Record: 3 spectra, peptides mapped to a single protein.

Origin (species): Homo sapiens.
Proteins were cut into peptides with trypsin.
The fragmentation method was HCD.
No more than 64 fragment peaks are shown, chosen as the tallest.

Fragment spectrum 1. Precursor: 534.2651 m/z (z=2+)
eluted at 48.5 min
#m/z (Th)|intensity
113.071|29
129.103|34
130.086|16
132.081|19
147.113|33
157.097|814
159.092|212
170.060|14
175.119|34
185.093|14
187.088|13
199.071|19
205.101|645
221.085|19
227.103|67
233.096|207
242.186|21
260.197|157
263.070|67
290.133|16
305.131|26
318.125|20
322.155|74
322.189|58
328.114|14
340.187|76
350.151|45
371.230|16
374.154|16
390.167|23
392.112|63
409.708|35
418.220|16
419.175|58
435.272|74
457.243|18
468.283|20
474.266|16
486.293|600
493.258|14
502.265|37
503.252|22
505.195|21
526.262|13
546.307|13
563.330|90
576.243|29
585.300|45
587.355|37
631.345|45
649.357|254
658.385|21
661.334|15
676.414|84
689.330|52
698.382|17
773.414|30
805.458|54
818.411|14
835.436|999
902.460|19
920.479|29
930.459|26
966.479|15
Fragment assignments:
147.113,y1
260.197,y2
486.293,y4
649.357,y5
835.436,y6
418.220,y6^2
966.479,y7
233.096,b2
419.175,b3
129.103,y1-H2O
130.086,y1-NH3
242.186,y2-H2O
371.230,y3-H2O
468.283,y4-H2O
631.345,y5-H2O
818.411,y6-NH3
409.708,y6-NH3^2
205.101,a2
227.103,internal-PE
290.133,internal-MW-CO
318.125,internal-MW
322.155,internal-WY-CO
340.187,internal-PEI
350.151,internal-WY
390.167,internal-YPE
503.252,internal-YPEI
576.243,internal-WYPE
159.092,Imm-W
Best candidate: TMWYPEIK (confidence 99%)

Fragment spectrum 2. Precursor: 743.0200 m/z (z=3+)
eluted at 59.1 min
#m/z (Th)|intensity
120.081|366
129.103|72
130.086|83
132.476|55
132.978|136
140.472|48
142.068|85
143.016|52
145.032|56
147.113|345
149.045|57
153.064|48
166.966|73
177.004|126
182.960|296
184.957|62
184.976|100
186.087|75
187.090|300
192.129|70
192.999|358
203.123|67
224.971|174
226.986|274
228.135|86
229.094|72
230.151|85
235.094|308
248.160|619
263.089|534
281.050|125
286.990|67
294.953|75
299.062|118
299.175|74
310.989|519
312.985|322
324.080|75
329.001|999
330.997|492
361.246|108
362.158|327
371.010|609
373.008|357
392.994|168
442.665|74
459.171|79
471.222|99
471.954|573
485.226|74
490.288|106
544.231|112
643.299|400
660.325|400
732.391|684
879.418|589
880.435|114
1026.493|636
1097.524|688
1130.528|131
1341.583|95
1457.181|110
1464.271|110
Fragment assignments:
147.113,y1
248.160,y2
361.246,y3
490.288,y4
732.391,y6
879.418,y7
1026.493,y8
1097.524,y9
263.089,b2
362.158,b3
660.325,b6
1130.528,b10
129.103,y1-H2O
130.086,y1-NH3
230.151,y2-H2O
643.299,b6-NH3
235.094,a2
186.087,internal-AN
228.135,internal-NI
229.094,internal-NN
471.222,internal-LNNE
120.081,Imm-F
Best candidate: MMVANILNNEAFM[+15.9949]NQEITK (confidence 90%)

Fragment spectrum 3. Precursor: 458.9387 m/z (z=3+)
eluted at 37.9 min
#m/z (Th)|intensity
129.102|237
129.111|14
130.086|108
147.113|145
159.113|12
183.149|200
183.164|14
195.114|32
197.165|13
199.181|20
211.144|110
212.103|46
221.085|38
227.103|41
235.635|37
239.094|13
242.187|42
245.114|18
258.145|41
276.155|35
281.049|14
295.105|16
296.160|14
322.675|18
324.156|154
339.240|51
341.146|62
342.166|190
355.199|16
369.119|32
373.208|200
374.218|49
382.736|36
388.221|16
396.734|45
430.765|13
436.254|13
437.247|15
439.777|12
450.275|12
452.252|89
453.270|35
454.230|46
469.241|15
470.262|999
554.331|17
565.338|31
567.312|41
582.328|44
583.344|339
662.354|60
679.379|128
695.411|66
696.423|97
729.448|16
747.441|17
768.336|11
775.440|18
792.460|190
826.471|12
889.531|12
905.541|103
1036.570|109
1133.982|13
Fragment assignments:
147.113,y1
276.155,y2
373.208,y3
470.262,y4
235.635,y4^2
583.344,y5
696.423,y6
1036.570,y9
211.144,b2
339.240,b3
679.379,b6
792.460,b7
396.734,b7^2
905.541,b8
129.102,y1-H2O
130.086,y1-NH3
258.145,y2-H2O
355.199,y3-H2O
452.252,y4-H2O
565.338,y5-H2O
662.354,b6-NH3
775.440,b7-NH3
388.221,b7-NH3^2
183.149,a2
195.114,internal-PP
212.103,internal-PN
227.103,internal-PE
242.187,internal-IK
324.156,internal-PPE
341.146,internal-PNE
453.270,internal-EILP
454.230,internal-PNEI
469.241,internal-KPNE
567.312,internal-PNEIL
Best candidate: PIKPNEILPPEK (confidence 99%)

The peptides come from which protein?
Rho-related BTB domain-containing protein 2 (RHOBTB2, Q9BYZ6).

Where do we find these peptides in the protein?
TMWYPEIK (120-127), PIKPNEILPPEK (162-173), MMVANILNNEAFMNQEITK (462-480).

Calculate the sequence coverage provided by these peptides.
39 of 727 residues; coverage 5%.